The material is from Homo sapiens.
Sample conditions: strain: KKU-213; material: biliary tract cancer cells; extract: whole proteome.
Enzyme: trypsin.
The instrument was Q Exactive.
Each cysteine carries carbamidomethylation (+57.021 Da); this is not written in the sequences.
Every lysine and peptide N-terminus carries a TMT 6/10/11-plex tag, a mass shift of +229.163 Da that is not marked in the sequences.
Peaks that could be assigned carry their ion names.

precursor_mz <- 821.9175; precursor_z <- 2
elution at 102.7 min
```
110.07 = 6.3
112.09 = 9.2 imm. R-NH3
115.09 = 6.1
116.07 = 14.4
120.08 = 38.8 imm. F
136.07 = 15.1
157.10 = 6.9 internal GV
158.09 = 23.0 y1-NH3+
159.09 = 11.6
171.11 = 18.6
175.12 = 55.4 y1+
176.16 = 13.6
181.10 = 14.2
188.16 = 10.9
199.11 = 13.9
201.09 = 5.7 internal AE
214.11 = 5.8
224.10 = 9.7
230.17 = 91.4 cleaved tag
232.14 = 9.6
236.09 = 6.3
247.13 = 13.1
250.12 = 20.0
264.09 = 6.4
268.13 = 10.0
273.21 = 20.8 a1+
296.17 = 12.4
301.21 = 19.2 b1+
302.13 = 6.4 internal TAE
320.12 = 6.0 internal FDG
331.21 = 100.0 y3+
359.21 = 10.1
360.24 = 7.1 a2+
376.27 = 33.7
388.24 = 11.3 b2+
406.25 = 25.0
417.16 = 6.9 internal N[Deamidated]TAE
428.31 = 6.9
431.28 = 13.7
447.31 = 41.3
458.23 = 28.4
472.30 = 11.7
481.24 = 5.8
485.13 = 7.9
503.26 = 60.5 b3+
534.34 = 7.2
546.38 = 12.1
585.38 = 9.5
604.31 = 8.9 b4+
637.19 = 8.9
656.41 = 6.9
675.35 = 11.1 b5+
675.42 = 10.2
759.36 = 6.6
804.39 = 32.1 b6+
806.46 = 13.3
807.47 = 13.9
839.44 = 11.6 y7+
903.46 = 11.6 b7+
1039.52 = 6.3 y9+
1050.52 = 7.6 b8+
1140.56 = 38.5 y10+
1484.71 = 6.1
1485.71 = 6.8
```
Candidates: {"ASN[Deamidated]TAEVFFDGVR": "very high"}
Elemental formula: C70[13C]4H112N17[15N]O24
Calculated monoisotopic mass: 1641.8201 Da
Precursor error: +0.2 ppm
Taxon: Homo sapiens
Neutral mass: 1641.820 Da
Residues the ladder does not order: F9-D10, G11-V12